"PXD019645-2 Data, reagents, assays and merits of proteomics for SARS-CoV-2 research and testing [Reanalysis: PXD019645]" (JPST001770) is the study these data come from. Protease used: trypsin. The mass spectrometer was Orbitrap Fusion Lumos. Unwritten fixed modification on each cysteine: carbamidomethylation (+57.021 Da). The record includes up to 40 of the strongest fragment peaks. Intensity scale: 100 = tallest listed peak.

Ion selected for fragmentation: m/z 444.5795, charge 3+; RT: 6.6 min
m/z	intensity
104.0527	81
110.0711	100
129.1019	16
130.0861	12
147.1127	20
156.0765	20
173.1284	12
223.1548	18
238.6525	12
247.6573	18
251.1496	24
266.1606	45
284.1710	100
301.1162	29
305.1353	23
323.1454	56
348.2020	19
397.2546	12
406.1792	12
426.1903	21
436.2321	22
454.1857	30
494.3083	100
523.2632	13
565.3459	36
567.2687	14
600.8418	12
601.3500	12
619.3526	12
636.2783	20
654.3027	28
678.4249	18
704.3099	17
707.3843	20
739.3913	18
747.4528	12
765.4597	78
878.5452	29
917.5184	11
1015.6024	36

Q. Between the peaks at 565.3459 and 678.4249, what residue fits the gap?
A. gap=113.0790; residue=leucine or isoleucine (L/I); residue mass=113.0841

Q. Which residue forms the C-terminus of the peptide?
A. K, that is, lysine.

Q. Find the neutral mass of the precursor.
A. Mass (neutral) 1330.717 Da, computed as (m/z − 1.00728) × 3.

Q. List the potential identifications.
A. MGQHISLAPIHK (confident, 99%)

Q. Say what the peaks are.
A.
104.0527 Imm-M
110.0711 Imm-H
129.1019 y1-18
130.0861 y1-17
147.1127 y1
223.1548 HI-28 internal
247.6573 y4^2
251.1496 HI internal
266.1606 y2-18
284.1710 y2
323.1454 GQH internal
348.2020 PIH internal
397.2546 y3
426.1903 a4
436.2321 GQHI internal
454.1857 b4
494.3083 y4
565.3459 y5
567.2687 b5
600.8418 y11^2
654.3027 b6
678.4249 y6
747.4528 y7-18
765.4597 y7
878.5452 y8
1015.6024 y9